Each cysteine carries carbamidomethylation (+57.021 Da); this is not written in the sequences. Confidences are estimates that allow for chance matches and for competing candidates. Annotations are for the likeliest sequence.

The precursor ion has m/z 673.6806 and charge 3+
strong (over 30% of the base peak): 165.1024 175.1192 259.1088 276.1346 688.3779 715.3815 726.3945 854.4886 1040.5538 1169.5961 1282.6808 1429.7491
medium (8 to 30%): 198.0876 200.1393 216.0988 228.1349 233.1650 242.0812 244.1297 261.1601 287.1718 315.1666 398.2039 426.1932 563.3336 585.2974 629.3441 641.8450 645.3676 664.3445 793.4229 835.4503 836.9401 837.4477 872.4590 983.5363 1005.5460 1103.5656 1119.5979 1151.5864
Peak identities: 175.1192 y1 +R | 563.3336 y4 +QFL | 726.3945 y5 +Y | 854.4886 y6 +K | 983.5363 y7 +E | 1040.5538 y8 +G | 1169.5961 y9 +E | 585.2974 y9^2 | 1282.6808 y10 +L | 641.8450 y10^2 | 1429.7491 y11 +F | 715.3815 y11^2 | 793.4229 y13^2 +GV | 836.9401 y14^2 +S | 872.4590 y15^2 +A | 276.1346 b2 +FQ | 1151.5864 y9-H2O | 259.1088 b2-NH3 | 198.0876 internal ASG-H2O | 216.0988 internal ASG | 233.1650 internal FL-CO | 244.1297 internal SGV | 261.1601 internal FL | 315.1666 internal GEK | 837.4477 y14^2 M+1
Possible sequences:
1) FQASGVFLEGEKYQFLR	0.99
PTMs: none
Molecular formula: C95H139N23O26
Intensity explained: 66%
Organism: Dreissena polymorpha
Observed mass: 2018.020 Da
Order not shown by the fragments: F1-Q2, G5-V6, Q14-L16

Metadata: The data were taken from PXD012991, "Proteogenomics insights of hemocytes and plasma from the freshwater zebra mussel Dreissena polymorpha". Organism: Dreissena polymorpha. The protease here was trypsin. The instrument in this experiment was Q Exactive.